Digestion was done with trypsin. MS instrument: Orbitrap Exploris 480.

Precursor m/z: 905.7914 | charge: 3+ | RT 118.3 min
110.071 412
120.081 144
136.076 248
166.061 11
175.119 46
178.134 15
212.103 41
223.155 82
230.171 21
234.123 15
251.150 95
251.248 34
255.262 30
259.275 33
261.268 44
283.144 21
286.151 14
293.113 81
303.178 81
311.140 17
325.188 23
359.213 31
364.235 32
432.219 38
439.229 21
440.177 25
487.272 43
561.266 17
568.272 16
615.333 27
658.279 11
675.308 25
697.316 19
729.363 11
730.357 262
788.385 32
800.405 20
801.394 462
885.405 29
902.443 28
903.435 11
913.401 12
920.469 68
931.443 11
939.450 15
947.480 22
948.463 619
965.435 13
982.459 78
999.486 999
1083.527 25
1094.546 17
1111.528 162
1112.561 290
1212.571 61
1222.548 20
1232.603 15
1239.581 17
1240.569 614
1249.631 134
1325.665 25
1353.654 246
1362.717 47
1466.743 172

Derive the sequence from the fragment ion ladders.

The neutral mass of the precursor (m/z 905.7914, 3+) is 2714.352 Da.

y ions read from the C-terminal end; the starting point is water plus a proton (19.018):
y1 175.119: +156.101 = R
y2 303.178: +128.059 = Q
y3 432.219: +129.041 = E
y4 561.266: +129.047 = E
y5 675.308: +114.042 = N
y6 788.385: +113.077 = L/I
y8 999.486: +211.101 = tentatively N + P, order unknown
y9 1112.561: +113.075 = L/I
y10 1249.631: +137.070 = H
y11 1362.717: +113.086 = L/I
The gap from the last y ion to the whole peptide (MH+) is 1352.64, which corresponds to a gap, left open

Reading from the N-terminal end, the b series starts at a proton (1.007):
b1 359.213: +358.206 = E with the terminal +229.16
b2 487.272: +128.059 = Q
b3 615.333: +128.061 = Q
b4 730.357: +115.024 = perhaps D
b5 801.394: +71.037 = A
b6 948.463: +147.069 = F
b7 1111.528: +163.065 = Y
b8 1240.569: +129.041 = E
b9 1353.654: +113.085 = L/I
b10 1466.743: +113.089 = L/I

What the steps support is [TMT6plex]-EQQ<gap 115.024>AFYELLHL<gap 211.101>LNEEQR; they leave the rest open. Each L may be isoleucine.

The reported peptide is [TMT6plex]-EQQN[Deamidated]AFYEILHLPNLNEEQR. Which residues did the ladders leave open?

N[Deamidated] weighs 115.027, for the gap of 115.024.
PN weighs 211.096, for the gap of 211.101.
The peptide's calculated mass is 2714.350 Da.

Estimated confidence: 0.95
Other contenders: [TMT6plex]-EQQ[Deamidated]NAFYEILHLPNLNEEQR (0.05)
What each peak is for the first candidate: 999.486 y8, 948.463 b6, 1240.569 b8, 801.394 b5, 110.071 immonium H, 1112.561 y9, 730.357 b4, 136.076 immonium Y, 1353.654 b9, 1466.743 b10, 1111.528 b7, 120.081 immonium F, 1249.631 y10, 251.150 int LH, 223.155 int LH-CO, 293.113 int YE, 303.178 y2, 982.459 y8-NH3, 920.469 a6, 1212.571 a8, 1362.717 y11, 175.119 y1, 487.272 b2, 212.103 int PN, 432.219 y3, 788.385 y6, 364.235 int ILH, 359.213 b1, 885.405 y7-NH3, 615.333 b3, 1325.665 a9, 675.308 y5, 1083.527 a7, 325.188 int LPN, 439.229 int PNLN, 283.144 int FY-CO, 230.171 intact tag, 1222.548 b8-H2O, 697.316 int PNLNEE, 561.266 y4, 311.140 int FY, 568.272 int PNLNE, 1232.603 y10-NH3, 286.151 y2-NH3, 931.443 b6-NH3, 658.279 y5-NH3